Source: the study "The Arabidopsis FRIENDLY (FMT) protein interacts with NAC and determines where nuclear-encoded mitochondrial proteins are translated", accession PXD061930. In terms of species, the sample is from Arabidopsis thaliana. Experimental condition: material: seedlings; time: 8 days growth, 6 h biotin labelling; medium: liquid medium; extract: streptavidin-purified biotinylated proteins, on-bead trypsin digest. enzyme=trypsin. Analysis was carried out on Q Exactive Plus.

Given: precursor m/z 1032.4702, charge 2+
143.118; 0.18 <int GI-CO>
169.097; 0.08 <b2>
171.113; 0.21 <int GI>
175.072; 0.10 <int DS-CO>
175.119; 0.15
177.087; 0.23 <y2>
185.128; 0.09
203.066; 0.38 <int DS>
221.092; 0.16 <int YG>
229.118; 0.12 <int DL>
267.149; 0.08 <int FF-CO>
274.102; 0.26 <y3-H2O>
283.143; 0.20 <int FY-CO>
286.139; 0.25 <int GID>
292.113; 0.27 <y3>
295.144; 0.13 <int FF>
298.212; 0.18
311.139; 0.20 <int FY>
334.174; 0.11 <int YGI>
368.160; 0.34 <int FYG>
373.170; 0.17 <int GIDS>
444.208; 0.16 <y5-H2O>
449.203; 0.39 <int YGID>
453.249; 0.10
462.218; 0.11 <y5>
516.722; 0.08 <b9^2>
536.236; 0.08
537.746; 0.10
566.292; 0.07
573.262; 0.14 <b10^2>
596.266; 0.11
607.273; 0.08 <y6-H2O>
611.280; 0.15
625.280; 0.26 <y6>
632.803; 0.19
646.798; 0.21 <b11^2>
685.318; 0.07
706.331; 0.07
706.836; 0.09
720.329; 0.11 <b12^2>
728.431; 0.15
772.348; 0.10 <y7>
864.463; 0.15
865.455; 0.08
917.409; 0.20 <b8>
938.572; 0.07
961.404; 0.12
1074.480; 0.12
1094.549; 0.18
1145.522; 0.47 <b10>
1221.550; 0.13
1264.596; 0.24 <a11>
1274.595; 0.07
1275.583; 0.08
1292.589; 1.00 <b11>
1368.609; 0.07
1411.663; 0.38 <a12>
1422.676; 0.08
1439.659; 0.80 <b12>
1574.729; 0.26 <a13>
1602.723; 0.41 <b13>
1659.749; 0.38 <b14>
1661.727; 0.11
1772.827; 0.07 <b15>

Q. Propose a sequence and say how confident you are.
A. APTNDRFDDLFFYGIDSA, probability 0.99